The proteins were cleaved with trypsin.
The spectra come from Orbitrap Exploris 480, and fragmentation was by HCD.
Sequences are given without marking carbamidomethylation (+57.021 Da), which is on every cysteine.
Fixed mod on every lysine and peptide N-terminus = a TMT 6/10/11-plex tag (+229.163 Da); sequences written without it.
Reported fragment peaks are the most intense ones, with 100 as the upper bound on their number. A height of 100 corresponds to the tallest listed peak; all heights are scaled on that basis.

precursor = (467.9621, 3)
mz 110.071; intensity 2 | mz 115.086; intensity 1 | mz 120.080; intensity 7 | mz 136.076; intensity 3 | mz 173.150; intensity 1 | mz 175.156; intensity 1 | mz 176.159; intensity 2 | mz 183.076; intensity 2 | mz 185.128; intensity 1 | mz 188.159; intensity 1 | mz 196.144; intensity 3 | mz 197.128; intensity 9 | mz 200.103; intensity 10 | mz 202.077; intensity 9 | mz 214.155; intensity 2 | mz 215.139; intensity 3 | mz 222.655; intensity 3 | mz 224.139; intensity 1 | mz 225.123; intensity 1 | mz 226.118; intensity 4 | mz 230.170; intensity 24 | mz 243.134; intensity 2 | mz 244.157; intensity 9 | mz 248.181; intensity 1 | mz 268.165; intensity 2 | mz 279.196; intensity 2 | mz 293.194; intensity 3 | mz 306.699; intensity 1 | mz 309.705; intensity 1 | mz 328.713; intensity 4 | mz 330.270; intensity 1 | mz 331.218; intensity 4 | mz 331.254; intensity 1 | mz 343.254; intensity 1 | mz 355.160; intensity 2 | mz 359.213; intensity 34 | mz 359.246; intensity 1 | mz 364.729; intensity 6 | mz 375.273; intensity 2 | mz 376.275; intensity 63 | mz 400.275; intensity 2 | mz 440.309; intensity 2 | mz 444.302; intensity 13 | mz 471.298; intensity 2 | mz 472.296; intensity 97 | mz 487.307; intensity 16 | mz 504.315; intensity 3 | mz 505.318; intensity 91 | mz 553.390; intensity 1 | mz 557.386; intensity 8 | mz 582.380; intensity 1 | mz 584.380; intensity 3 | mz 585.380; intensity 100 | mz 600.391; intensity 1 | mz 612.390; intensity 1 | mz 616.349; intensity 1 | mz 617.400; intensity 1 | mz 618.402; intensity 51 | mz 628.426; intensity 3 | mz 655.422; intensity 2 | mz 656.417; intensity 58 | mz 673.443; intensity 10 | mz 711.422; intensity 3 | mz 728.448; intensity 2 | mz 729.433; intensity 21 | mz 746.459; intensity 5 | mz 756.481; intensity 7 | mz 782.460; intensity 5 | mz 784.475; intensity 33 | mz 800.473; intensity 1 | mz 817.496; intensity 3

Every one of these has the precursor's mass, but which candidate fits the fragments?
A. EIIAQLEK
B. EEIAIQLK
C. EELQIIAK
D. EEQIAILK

Which one? A, EIIAQLEK.

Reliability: 0.99
Labelled peaks: 185.128 int. IA; 200.103 int. AQ; 215.139 int. LE-CO; 225.123 int. LE-H2O; 230.170 tag ion; 243.134 int. LE; 244.157 y2-H2O++; 309.705 y3++; 331.218 a1+; 359.213 b1+; 359.246 y1-NH3+; 364.729 y4-H2O++; 376.275 y1+; 444.302 a2+; 472.296 b2+; 487.307 y2-H2O+; 505.318 y2+; 557.386 a3+; 585.380 b3+; 600.391 y3-H2O+; 618.402 y3+; 628.426 a4+; 656.417 b4+; 728.448 y4-H2O+; 729.433 y4-NH3+; 746.459 y4+; 756.481 a5+; 784.475 b5+; 800.473 y5-NH3+; 817.496 y5+